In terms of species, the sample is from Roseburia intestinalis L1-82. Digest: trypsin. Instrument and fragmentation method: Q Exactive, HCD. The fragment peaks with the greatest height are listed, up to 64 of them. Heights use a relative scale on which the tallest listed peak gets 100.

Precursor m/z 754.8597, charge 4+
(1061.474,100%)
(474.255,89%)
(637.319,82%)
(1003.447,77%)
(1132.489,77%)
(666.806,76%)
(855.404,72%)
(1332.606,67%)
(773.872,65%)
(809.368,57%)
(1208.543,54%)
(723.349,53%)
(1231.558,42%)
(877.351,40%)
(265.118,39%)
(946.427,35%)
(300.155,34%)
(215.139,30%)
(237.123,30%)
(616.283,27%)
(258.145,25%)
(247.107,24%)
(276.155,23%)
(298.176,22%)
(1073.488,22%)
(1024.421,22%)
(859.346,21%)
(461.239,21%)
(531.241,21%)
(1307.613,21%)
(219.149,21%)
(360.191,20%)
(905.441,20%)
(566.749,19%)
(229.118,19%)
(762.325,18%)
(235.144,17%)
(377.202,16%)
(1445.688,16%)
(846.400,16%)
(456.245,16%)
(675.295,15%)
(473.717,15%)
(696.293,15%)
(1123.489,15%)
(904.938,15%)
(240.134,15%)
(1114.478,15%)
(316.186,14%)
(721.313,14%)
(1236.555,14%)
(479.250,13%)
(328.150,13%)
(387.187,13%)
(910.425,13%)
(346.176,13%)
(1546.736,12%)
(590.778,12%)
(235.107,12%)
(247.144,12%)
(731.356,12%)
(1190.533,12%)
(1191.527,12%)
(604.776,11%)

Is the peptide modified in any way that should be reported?
The answer is no.

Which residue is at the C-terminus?
K, lysine.

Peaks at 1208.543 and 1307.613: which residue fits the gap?
The observed gap, 99.070, agrees with the residue mass of valine (V), 99.068.

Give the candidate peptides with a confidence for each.
1. ALDSTKDQSDFVYTITVEGHGDYPTEK, 99%

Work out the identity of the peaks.
215.139 = TI internal | 219.149 = FV-CO internal | 229.118 = y(4)-NH3^2+ | 237.123 = YT-CO internal | 247.107 = YT-H2O internal | 247.144 = FV internal | 258.145 = y(2)-H2O | 265.118 = YT internal | 276.155 = y(2) | 298.176 = TIT-H2O internal | 300.155 = b(3) | 316.186 = TIT internal | 328.150 = PTE internal | 377.202 = y(3) | 387.187 = b(4) | 456.245 = y(4)-H2O | 473.717 = y(8)^2+ | 474.255 = y(4) | 479.250 = YTIT internal | 531.241 = b(10)^2+ | 566.749 = y(10)^2+ | 604.776 = b(11)^2+ | 616.283 = y(11)^2+ | 637.319 = y(5) | 666.806 = y(12)^2+ | 723.349 = y(13)^2+ | 731.356 = b(7) | 773.872 = y(14)^2+ | 809.368 = y(7) | 846.400 = y(15)-H2O^2+ | 855.404 = y(15)^2+ | 904.938 = y(16)^2+ | 905.441 = y(16)^2+ isotope | 946.427 = y(8) | 1003.447 = y(9) | 1061.474 = b(10) | 1114.478 = y(10)-H2O | 1132.489 = y(10) | 1208.543 = b(11) | 1231.558 = y(11) | 1307.613 = b(12) | 1332.606 = y(12) | 1445.688 = y(13) | 1546.736 = y(14)

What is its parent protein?
Arylsulfatase (ROSINTL182_07098, C7GB14), residues 429 to 455 (shared; other genes: 1).